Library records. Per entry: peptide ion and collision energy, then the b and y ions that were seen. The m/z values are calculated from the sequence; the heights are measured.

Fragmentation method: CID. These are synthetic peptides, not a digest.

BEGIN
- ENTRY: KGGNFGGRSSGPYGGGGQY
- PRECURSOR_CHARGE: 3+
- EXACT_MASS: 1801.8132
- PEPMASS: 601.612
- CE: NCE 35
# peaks
182.08, 674 = y1+
310.14, 112 = y2+
357.19, 225 = b4+
387.70, 225 = b8++
431.22, 225 = b9++
474.74, 450 = b10++
481.20, 225 = y5+
503.25, 337 = b11++
504.26, 562 = b5+
538.23, 674 = y6+
551.77, 112 = b12++
633.30, 2698 = b13++
661.82, 1461 = b14++
690.33, 1124 = b15++
718.84, 2698 = b16++
747.35, 2135 = b17++
811.38, 10000 = b18++
END

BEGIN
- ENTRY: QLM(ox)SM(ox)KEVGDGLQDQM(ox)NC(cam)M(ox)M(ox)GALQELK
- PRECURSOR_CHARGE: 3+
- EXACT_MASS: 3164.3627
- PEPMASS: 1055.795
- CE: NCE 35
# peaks
389.19, 1515 = b3+
440.70, 303 = b7++
453.24, 606 = y8++
517.30, 3333 = y4+
518.74, 909 = b9++
526.76, 606 = y9++
606.77, 909 = y10++
623.25, 1212 = b5+
630.38, 5454 = y5+
661.31, 909 = b12++
663.80, 909 = y11++
701.42, 2122 = y6+
725.34, 1818 = b13++
737.31, 1818 = y12++
751.35, 909 = b6+
758.44, 3635 = y7+
782.85, 909 = b14++
801.34, 3333 = y13++
846.88, 1818 = b15++
858.86, 2424 = y14++
880.39, 2122 = b7+
905.48, 3333 = y8+
920.40, 1515 = b16++
922.89, 2424 = y15++
977.42, 3030 = b17++
979.46, 5757 = b8+
1007.94, 8184 = y17++
1036.48, 3635 = b9+
1065.45, 909 = y18++
1093.96, 10000 = y19++
1130.95, 909 = b19++
1143.50, 606 = y20++
1151.51, 3333 = b10+
1204.47, 606 = b20++
1208.02, 606 = y21++
1208.53, 1212 = b11+
1212.54, 3030 = y10+
1232.98, 909 = b21++
1268.50, 3635 = b22++
1272.07, 5151 = y22++
1321.61, 909 = b12+
1325.04, 1212 = b23++
1326.59, 3940 = y11+
1345.58, 606 = y23++
1389.07, 606 = b24++
1449.67, 1212 = b13+
1453.59, 1212 = b25++
1462.62, 2122 = y25++
1473.62, 1212 = y12+
1510.14, 606 = b26++
1564.70, 1212 = b14+
1601.68, 606 = y13+
1716.71, 606 = y14+
END

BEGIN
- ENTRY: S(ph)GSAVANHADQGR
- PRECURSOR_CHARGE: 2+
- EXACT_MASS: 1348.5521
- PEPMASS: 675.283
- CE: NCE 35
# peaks
225.03, 200 = b2+
232.14, 700 = y2+
312.06, 500 = b3+
342.16, 1100 = y6++
360.20, 9199 = y3+
383.10, 1100 = b4+
434.70, 1300 = y8++
438.17, 300 = b9++
475.23, 1899 = y4+
482.16, 800 = b5+
484.24, 2100 = y9++
495.69, 100 = b10++
519.76, 4199 = y10++
546.26, 7100 = y5+
553.20, 700 = b6+
563.27, 3000 = y11++
588.23, 600 = b12++
591.78, 5801 = y12++
667.24, 8398 = b7+
683.32, 2500 = y6+
797.36, 5498 = y7+
804.30, 1500 = b8+
868.40, 10000 = y8+
875.34, 1000 = b9+
967.47, 1300 = y9+
990.37, 3601 = b10+
1038.51, 200 = y10+
1118.43, 700 = b11+
1175.45, 300 = b12+
END

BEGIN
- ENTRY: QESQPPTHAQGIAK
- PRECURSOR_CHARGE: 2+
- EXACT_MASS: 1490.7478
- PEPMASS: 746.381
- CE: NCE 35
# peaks
473.20, 909 = b4+
510.29, 5454 = y10++
587.35, 909 = y6+
617.83, 1364 = y12++
673.33, 454 = b13++
724.41, 454 = y7+
922.51, 1364 = y9+
1019.56, 10000 = y10+
1234.65, 454 = y12+
END

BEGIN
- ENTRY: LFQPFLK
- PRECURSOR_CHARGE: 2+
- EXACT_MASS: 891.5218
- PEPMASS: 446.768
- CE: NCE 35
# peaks
147.11, 200 = y1+
260.20, 200 = y2+
261.16, 4299 = b2+
316.69, 300 = y5++
389.22, 2400 = b3+
390.23, 700 = y6++
504.32, 5898 = y4+
632.38, 10000 = y5+
633.34, 2700 = b5+
746.42, 600 = b6+
779.45, 1000 = y6+
END

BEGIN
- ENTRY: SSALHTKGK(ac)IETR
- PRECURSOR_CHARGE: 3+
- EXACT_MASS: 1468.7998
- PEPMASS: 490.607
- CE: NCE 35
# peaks
175.12, 400 = y1+
246.11, 1000 = b3+
259.65, 100 = y4++
276.17, 3101 = y2+
359.19, 400 = b4+
373.21, 200 = y6++
405.21, 900 = y3+
437.26, 500 = y7++
476.76, 900 = b9++
496.25, 300 = b5+
518.29, 1400 = y4+
533.31, 300 = b10++
556.31, 10000 = y9++
597.30, 1300 = b6+
612.86, 1700 = y10++
648.35, 2800 = b12++
688.40, 200 = y5+
691.89, 800 = y12++
725.39, 200 = b7+
745.42, 1700 = y6+
873.52, 400 = y7+
974.56, 200 = y8+
END

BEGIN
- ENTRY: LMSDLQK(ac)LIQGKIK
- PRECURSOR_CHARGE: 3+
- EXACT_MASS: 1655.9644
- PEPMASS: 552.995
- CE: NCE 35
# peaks
245.13, 500 = b2+
605.90, 100 = y10++
663.41, 300 = y11++
706.93, 10000 = y12++
772.45, 1400 = y13++
END

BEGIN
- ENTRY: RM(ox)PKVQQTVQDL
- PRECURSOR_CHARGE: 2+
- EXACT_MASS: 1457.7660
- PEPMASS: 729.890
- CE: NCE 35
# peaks
304.14, 500 = b2+
375.19, 700 = y3+
401.20, 300 = b3+
442.74, 200 = b7++
474.26, 200 = y4+
493.27, 200 = b8++
529.29, 700 = b4+
542.80, 900 = b9++
575.30, 1100 = y5+
606.83, 1899 = b10++
628.36, 1200 = b5+
664.34, 10000 = b11++
703.36, 800 = y6+
756.42, 700 = b6+
831.42, 400 = y7+
884.48, 700 = b7+
930.49, 200 = y8+
985.52, 400 = b8+
1084.59, 1700 = b9+
1155.64, 600 = y10+
END

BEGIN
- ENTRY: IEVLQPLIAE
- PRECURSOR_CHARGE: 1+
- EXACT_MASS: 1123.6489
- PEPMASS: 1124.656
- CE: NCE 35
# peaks
342.20, 100 = b3+
455.29, 200 = b4+
542.32, 5498 = y5+
583.34, 600 = b5+
670.38, 700 = y6+
680.40, 200 = b6+
783.46, 400 = y7+
793.48, 1700 = b7+
882.53, 300 = y8+
906.57, 10000 = b8+
977.60, 4900 = b9+
END

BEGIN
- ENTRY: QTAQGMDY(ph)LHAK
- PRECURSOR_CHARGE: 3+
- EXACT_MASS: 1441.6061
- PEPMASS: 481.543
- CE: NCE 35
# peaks
147.11, 300 = y1+
218.15, 300 = y2+
230.11, 400 = b2+
234.65, 300 = y4++
301.15, 500 = b3+
355.21, 500 = y3+
356.16, 600 = y5++
413.68, 2300 = y6++
429.21, 800 = b4+
468.29, 1700 = y4+
486.23, 200 = b5+
507.71, 10000 = y8++
571.74, 1700 = y9++
607.26, 2100 = y10++
613.24, 200 = b10++
648.76, 500 = b11++
657.78, 400 = y11++
711.32, 600 = y5+
732.30, 200 = b7+
826.35, 1500 = y6+
957.39, 200 = y7+
END

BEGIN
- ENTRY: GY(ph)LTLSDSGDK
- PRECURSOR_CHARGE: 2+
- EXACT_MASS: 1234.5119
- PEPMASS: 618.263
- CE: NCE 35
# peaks
262.14, 100 = y2+
301.06, 4600 = b2+
319.16, 400 = y3+
406.19, 1899 = y4+
414.14, 4800 = b3+
515.19, 3899 = b4+
521.22, 2300 = y5+
589.75, 800 = y10++
608.25, 10000 = y6+
628.27, 1700 = b5+
715.31, 700 = b6+
721.34, 6299 = y7+
822.38, 8501 = y8+
830.33, 1899 = b7+
917.37, 500 = b8+
935.47, 3701 = y9+
1089.41, 700 = b10+
END

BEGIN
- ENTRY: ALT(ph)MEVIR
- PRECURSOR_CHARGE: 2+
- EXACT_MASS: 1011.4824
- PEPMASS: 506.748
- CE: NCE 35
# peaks
175.12, 1899 = y1+
185.13, 3501 = b2+
258.66, 200 = y4++
288.20, 2200 = y2+
324.18, 300 = y5++
366.14, 7300 = b3+
387.27, 4099 = y3+
414.69, 400 = y6++
471.23, 2800 = y7++
497.18, 10000 = b4+
516.31, 5801 = y4+
626.23, 1700 = b5+
647.35, 3501 = y5+
725.29, 600 = b6+
828.37, 6802 = y6+
838.38, 700 = b7+
END

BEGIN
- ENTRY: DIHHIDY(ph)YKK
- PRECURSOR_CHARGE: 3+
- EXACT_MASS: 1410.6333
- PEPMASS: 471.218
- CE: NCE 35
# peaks
147.11, 200 = y1+
229.12, 500 = b2+
275.21, 500 = y2+
308.66, 300 = b5++
341.15, 400 = y4++
366.18, 1100 = b3+
398.67, 200 = y5++
438.27, 1700 = y3+
455.21, 1100 = y6++
487.69, 200 = b7++
503.24, 1100 = b4+
523.74, 1600 = y7++
592.27, 10000 = y8++
616.32, 200 = b5+
633.27, 400 = b9++
681.30, 600 = y4+
731.35, 200 = b6+
796.33, 700 = y5+
909.41, 400 = y6+
974.38, 100 = b7+
1137.44, 400 = b8+
END

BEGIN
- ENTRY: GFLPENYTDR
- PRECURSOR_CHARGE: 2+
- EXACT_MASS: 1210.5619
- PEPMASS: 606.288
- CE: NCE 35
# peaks
205.10, 900 = b2+
290.15, 100 = y2+
318.18, 2100 = b3+
391.19, 200 = y3+
447.70, 8501 = y7++
504.24, 3701 = y8++
544.28, 200 = b5+
554.26, 300 = y4+
668.30, 300 = y5+
797.34, 200 = y6+
821.38, 100 = b7+
894.40, 10000 = y7+
1007.48, 300 = y8+
END